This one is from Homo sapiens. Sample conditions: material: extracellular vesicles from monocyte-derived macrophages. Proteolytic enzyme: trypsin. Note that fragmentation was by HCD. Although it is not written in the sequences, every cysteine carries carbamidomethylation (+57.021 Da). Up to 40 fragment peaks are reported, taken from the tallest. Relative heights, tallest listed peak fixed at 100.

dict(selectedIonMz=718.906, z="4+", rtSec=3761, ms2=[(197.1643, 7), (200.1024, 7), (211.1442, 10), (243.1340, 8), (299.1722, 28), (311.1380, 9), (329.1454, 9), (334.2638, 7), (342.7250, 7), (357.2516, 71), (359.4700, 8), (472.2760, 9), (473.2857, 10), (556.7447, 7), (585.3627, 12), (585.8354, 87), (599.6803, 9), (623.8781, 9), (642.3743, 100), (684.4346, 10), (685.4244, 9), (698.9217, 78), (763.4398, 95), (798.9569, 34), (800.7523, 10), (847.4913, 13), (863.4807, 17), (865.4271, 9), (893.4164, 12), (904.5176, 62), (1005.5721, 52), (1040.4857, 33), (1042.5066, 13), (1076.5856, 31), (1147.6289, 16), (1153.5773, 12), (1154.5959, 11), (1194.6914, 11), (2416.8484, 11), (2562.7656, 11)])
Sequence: KGIIRPGTAFELLEAQAATGYVIDPIK isolated at M+1, 0.80; or KGIIRPGTAFELLEAQ[Deamidated]AATGYVIDPIK, 0.10
A deamidated peptide is hard to tell from a heavier isotope of the unmodified one.
Protein's organism: Homo sapiens
Fragment matches for the leading candidate:
- AQ internal, 200.10
- PI internal, 211.14
- EL internal, 243.13
- EAQ-H2O internal, 311.14
- EAQ internal, 329.15
- y6++, 342.73
- y3, 357.25
- y4, 472.28
- y5, 585.36
- b11++, 585.84
- b12++, 642.37
- y6, 684.43
- b13++, 698.92
- b14++, 763.44
- b15++, 798.96
- y7, 847.49
- y8, 904.52
- y9, 1005.57
- y10, 1076.59
- y11, 1147.63